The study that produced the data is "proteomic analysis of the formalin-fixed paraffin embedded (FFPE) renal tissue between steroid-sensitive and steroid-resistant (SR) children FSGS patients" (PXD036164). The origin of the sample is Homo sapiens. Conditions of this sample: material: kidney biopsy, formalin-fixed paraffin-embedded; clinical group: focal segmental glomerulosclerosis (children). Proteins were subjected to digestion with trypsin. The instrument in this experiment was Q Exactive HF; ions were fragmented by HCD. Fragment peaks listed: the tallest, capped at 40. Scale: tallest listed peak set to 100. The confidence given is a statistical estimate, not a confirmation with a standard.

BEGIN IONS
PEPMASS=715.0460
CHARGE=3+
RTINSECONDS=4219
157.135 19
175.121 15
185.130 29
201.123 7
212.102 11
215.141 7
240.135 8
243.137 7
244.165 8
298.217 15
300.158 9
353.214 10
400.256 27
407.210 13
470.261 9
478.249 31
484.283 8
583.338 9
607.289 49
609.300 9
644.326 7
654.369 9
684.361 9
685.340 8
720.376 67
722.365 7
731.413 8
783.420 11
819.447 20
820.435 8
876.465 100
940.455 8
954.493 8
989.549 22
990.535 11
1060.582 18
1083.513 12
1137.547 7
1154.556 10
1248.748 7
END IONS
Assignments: a(2) at 157.135 | y(1) at 175.121 | b(2) at 185.130 | internal LE-CO at 215.141 | internal LE at 243.137 | b(3) at 298.217 | internal LAD at 300.158 | y(3) at 407.210 | y(4) at 478.249 | b(5) at 484.283 | b(6) at 583.338 | y(5) at 607.289 | y(6) at 720.376 | b(8) at 783.420 | y(7) at 819.447 | y(8) at 876.465 | b(10) at 954.493 | y(9) at 989.549 | y(10) at 1060.582 | b(11) at 1083.513 | b(12)-NH3 at 1137.547 | b(12) at 1154.556
Possible sequences: {"ALLADVAENGEALGVLEATMR": 0.99}
Modified residues: none
Share of listed intensity explained: 74%
Protein match: Protein amnionless (AMN, Q9BXJ7)
Position in protein: 327-347
Neutral mass: 2142.116 Da
Order not shown by the fragments: A1-L2, A4-D5, A7-E8, N9-G10, T19-M20